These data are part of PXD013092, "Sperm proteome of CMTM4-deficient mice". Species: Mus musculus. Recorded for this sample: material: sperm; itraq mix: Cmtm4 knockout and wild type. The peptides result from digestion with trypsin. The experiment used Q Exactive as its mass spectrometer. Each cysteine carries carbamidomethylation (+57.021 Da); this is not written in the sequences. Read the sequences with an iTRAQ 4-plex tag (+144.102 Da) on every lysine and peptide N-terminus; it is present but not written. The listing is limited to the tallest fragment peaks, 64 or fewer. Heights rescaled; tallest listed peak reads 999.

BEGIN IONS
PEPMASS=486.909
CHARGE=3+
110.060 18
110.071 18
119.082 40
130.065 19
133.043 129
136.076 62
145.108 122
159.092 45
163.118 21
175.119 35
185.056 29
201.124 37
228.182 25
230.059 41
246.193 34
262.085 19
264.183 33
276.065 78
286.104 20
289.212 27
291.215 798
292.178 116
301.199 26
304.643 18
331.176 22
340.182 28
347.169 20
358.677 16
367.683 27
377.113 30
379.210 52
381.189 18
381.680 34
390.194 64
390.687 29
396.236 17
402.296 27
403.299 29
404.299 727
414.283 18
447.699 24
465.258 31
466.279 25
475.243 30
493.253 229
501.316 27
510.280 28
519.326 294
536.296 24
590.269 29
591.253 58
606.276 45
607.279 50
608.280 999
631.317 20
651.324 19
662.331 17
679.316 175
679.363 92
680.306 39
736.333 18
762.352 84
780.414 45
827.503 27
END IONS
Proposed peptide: FSNDATCDIK
Confidence in the match: 0.99
Modifications: only the fixed ones | Monoisotopic mass: 1457.7064 Da | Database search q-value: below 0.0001 | Source protein: Pyruvate dehydrogenase E1 component subunit alpha, testis-specific form, mitochondrial (Pdha2, P35487) | Species: Mus musculus | Stretches of unproven order: none
Peak labels:
| m/z | ion |
|---|---|
| 133.043 | imm(C(cam)) |
| 145.108 | tag ion |
| 262.085 | TC internal |
| 264.183 | a1 |
| 276.065 | CD internal |
| 291.215 | y1 |
| 292.178 | b1 |
| 331.176 | y4-H2O²⁺ |
| 340.182 | y4²⁺ |
| 377.113 | TCD internal |
| 379.210 | b2 |
| 404.299 | y2 |
| 465.258 | a3 |
| 475.243 | b3-H2O |
| 493.253 | b3 |
| 501.316 | y3-H2O |
| 519.326 | y3 |
| 590.269 | b4-H2O |
| 591.253 | b4-NH3 |
| 608.280 | b4 |
| 651.324 | a5 |
| 662.331 | y4-NH3 |
| 679.316 | b5 |
| 679.363 | y4 |
| 762.352 | b6-H2O |